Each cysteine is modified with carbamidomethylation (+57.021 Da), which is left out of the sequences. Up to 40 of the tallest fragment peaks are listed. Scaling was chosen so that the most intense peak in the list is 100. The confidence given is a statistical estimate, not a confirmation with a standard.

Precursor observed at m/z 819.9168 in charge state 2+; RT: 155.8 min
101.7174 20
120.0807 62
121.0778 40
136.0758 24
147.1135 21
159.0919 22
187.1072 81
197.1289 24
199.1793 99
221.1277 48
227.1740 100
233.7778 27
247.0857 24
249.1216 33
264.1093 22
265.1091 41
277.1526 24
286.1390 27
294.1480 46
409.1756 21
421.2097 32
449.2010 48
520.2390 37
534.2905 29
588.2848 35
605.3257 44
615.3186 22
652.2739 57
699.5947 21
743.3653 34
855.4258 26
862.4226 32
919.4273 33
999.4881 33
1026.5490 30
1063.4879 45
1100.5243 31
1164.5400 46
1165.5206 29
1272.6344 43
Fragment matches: y1 = 147.1135, y2 = 294.1480, y3 = 409.1756, y5 = 652.2739, y7 = 862.4226, y8 = 919.4273, y10 = 1063.4879, y11 = 1164.5400, b2 = 227.1740, y10-CH4SO = 999.4881, b11-H2O = 1026.5490, a2 = 199.1793, int. TF-CO = 221.1277, int. TF = 249.1216, Imm-F = 120.0807, Imm-W = 159.0919
Potential peptides:
* LLTFTGSGPIGWDM[Oxidation]K (confidence 99%)
PTMs: oxidation on M14 | Formula: C75H115N17O22S | Calculated mass: 1637.8123 Da | Matched intensity: 48% | Species: Physcomitrium patens | Order not fixed by the main ion series: T3-F4, G6-S7, P9-I10, G11-W12

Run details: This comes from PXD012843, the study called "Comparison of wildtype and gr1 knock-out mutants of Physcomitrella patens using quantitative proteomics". Organism(s): Physcomitrium patens. Experimental condition: material: protonema; treatment: low light; mixed genotypes: wild type background (plastid roGFP2 sensor line) and gr1 knockout. The sample was digested using trypsin. Instrument: Q Exactive, HCD.